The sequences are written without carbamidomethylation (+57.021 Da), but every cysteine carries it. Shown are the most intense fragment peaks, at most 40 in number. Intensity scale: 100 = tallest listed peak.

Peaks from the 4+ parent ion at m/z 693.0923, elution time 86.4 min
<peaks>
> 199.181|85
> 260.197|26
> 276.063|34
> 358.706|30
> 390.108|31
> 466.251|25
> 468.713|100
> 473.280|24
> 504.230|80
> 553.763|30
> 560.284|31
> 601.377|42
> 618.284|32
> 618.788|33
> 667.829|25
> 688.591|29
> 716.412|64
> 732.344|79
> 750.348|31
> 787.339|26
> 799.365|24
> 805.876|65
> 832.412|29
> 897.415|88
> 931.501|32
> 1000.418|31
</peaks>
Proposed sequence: EGERPTEHAVEVEFVEGSAN(deam)KAQVR (confidence 98%)
Mods: deamidation on N20 | Elemental formula: C117H185N35O43 | Calculated mass: 2768.3366 Da | Precursor mass error: +1.3 ppm | Cleavages seen: 12 of 24 | Protein match: Propionyl-CoA carboxylase alpha chain, mitochondrial (pcca-1, Q19842) | Residues: 557-581 | Neutral mass: 2768.340 Da
Peaks accounted for:
<peaks>
> 199.181|85 "?"
> 260.197|26 "?"
> 276.063|34 "?"
> 358.706|30 "y6++"
> 390.108|31 "?"
> 466.251|25 "y9++"
> 468.713|100 "b8++"
> 473.280|24 "y4"
> 504.230|80 "b9++"
> 553.763|30 "b10++"
> 560.284|31 "?"
> 601.377|42 "y5"
> 618.284|32 "b11++"
> 618.788|33 "b11++ isotope"
> 667.829|25 "b12++"
> 688.591|29 "precursor-H2O++++"
> 716.412|64 "y6"
> 732.344|79 "b13++"
> 750.348|31 "?"
> 787.339|26 "?"
> 799.365|24 "b7"
> 805.876|65 "b14++"
> 832.412|29 "y15++"
> 897.415|88 "?"
> 931.501|32 "y9"
> 1000.418|31 "?"
</peaks>

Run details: The sample comes from Caenorhabditis elegans. Experimental condition: material: whole animals, neuronal proteins labelled by TurboID; genotype: pkc-1(nj3) loss of function; pan-neuronal TurboID; time: young adult; extract: streptavidin-enriched proteins, total peptides. Digested with trypsin. These are HCD spectra acquired on Q Exactive HF.